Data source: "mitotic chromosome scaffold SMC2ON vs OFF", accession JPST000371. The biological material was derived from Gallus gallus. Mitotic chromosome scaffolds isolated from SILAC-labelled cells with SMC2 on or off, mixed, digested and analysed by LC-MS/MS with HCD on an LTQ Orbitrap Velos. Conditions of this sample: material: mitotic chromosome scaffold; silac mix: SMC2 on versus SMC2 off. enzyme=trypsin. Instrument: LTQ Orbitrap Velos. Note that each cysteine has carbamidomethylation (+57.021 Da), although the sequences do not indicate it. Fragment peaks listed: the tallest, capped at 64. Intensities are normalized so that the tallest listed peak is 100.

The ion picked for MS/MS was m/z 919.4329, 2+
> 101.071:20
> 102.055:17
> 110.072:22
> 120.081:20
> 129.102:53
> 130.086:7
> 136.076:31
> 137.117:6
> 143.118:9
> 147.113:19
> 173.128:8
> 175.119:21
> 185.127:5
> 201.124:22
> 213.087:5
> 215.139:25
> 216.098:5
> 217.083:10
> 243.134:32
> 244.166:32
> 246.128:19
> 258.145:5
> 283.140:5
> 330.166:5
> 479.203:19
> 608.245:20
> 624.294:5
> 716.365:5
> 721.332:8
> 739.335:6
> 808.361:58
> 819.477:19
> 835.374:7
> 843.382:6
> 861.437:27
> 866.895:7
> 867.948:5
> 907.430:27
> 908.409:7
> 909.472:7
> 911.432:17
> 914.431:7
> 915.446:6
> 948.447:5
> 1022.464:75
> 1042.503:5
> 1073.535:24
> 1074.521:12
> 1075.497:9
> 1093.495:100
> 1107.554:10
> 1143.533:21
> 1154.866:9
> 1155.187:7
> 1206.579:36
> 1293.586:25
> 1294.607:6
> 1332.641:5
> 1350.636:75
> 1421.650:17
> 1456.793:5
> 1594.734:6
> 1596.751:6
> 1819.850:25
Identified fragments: y1 175.12 | y4 479.20 | y5 608.25 | y6 721.33 | y7 808.36 | y8 907.43 | y9 1022.46 | y10 1093.50 | y11 1206.58 | y13 1350.64 | b2 243.13 | b3 330.17 | a2 215.14 | int. SL-CO 173.13 | int. LA 185.13 | int. SL 201.12 | int. SAG 216.10 | int. ES 217.08 | int. GSL 258.15 | imm(E) 102.06
First choice: LESSAGSLADVSLESGCR (very high, 99%)
Mass error: -0.6 ppm | Matched intensity: 50% | Bonds covered: 12 of 17 | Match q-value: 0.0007